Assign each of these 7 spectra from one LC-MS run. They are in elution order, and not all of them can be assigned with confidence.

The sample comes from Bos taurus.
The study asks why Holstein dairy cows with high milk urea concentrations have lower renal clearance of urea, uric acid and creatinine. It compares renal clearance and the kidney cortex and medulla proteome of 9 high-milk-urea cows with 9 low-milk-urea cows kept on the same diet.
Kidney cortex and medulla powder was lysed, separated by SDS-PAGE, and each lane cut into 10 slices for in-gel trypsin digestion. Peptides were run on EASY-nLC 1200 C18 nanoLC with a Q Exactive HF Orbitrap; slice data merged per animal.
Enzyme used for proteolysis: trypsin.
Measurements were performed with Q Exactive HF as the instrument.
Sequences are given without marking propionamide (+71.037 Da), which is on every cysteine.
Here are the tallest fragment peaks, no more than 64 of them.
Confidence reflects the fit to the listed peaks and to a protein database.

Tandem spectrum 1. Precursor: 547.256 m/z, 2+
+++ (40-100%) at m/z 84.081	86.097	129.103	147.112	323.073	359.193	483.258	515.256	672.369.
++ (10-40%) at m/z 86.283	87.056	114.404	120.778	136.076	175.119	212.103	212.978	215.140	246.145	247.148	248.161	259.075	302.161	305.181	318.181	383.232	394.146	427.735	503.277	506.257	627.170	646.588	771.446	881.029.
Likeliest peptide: no peptide assigned

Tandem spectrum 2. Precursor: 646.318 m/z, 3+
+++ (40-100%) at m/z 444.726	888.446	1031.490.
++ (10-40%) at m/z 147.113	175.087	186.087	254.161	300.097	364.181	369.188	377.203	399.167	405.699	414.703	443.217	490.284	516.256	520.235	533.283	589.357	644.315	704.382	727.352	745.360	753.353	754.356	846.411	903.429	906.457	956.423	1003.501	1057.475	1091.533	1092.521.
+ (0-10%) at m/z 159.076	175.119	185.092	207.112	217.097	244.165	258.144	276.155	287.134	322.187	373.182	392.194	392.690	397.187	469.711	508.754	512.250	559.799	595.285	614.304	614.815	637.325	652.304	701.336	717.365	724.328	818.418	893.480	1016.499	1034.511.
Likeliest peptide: EKKEESAEEKPSTSTEK, probability 45% or another sequence or form, probability 55%
Assignments:
* 147.113 = y1
* 276.155 = y2
* 377.203 = y3
* 652.304 = y6
* 258.144 = b2
* 644.315 = b5
* 595.285 = y11-17^2
* 392.690 = b7-18^2

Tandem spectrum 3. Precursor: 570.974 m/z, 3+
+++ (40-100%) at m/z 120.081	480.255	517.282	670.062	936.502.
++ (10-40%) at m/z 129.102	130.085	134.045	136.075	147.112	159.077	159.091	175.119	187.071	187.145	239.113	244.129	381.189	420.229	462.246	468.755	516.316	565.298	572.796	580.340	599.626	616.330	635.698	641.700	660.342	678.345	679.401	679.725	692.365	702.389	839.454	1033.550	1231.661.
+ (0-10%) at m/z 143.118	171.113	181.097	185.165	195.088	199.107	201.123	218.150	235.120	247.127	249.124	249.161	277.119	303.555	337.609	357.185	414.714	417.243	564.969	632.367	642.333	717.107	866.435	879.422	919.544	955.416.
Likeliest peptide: unknown

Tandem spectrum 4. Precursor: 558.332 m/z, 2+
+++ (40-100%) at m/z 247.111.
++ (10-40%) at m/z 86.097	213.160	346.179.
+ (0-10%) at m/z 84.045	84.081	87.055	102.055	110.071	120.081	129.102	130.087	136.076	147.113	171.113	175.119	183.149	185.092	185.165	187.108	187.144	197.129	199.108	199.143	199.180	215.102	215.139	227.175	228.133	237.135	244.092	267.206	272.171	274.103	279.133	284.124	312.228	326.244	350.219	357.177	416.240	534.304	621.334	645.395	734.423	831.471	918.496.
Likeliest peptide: none found

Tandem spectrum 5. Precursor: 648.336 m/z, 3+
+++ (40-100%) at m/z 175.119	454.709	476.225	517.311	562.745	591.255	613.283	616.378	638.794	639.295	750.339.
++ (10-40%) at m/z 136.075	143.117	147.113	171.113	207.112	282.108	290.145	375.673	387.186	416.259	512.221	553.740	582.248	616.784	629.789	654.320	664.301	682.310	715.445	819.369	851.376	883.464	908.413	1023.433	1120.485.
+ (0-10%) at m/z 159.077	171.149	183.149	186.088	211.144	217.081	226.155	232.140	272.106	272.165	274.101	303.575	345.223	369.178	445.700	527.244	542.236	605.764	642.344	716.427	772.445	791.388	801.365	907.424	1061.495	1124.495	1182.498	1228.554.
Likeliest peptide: GTIDLAYCDILYRDLK, probability 25% or another sequence or form, probability 75%
Assignments:
* 147.113 = y1
* 159.077 = b2
* 272.165 = b3
* 387.186 = b4
* 908.413 = b8
* 1023.433 = b9
* 369.178 = b4-18
* 642.344 = p-18^3
* 136.075 = immonium Y

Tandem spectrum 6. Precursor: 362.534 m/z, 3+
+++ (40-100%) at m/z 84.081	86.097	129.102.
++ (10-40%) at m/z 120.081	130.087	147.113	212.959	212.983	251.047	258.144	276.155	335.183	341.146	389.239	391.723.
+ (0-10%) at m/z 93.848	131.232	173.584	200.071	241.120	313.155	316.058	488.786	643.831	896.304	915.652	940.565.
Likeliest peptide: none found

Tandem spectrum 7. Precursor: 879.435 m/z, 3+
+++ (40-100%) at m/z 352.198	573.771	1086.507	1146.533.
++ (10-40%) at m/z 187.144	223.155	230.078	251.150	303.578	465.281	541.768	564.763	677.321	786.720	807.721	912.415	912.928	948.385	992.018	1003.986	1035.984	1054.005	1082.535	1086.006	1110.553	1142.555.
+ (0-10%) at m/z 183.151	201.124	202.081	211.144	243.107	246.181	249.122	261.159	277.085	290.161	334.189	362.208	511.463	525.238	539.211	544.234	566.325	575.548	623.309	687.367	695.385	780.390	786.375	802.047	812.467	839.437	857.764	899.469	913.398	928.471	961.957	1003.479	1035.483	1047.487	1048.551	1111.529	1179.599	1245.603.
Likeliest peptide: no peptide assigned